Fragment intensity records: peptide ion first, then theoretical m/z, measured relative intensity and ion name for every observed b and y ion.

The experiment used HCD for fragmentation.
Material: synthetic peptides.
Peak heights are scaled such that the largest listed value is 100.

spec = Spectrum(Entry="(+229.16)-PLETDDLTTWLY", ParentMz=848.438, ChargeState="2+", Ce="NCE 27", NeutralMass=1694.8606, ms2={182.081: (4, "y1"), 295.165: (16, "y2"), 440.307: (1, "b2"), 481.245: (5, "y3"), 569.350: (5, "b3"), 582.292: (2, "y4"), 670.397: (1, "b4"), 683.340: (6, "y5"), 785.424: (5, "b5"), 900.451: (38, "b6"), 1013.535: (33, "b7"), 1114.583: (40, "b8"), 1215.631: (100, "b9"), 1401.710: (19, "b10")})

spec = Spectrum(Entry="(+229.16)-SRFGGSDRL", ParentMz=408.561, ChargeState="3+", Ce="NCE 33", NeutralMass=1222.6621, ms2={132.102: (6, "y1"), 237.155: (29, "b2(2+)"), 245.635: (4, "y4(2+)"), 274.145: (2, "y5(2+)"), 288.203: (33, "y2"), 310.690: (2, "b3(2+)"), 317.202: (7, "b1"), 339.200: (1, "b4(2+)"), 367.711: (4, "b5(2+)"), 376.190: (2, "y7(2+)"), 403.230: (11, "y3"), 411.227: (11, "b6(2+)"), 454.241: (2, "y8(2+)"), 468.740: (100, "b7(2+)"), 490.262: (14, "y4"), 547.283: (29, "y5"), 604.305: (36, "y6"), 751.373: (11, "y7")})

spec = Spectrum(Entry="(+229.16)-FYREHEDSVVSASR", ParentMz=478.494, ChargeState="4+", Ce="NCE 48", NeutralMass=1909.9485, ms2={175.119: (66, "y1"), 262.151: (17, "y2"), 333.188: (20, "y3"), 348.705: (13, "b3(2+)"), 364.521: (2, "b6(3+)"), 377.239: (13, "b1"), 402.863: (5, "b7(3+)"), 413.226: (15, "b4(2+)"), 420.220: (100, "y4"), 481.756: (29, "b5(2+)"), 519.289: (38, "y5"), 540.302: (7, "b2"), 546.277: (12, "b6(2+)"), 603.791: (62, "b7(2+)"), 618.357: (1, "y6"), 647.307: (6, "b8(2+)"), 696.403: (2, "b3"), 825.446: (3, "b4")})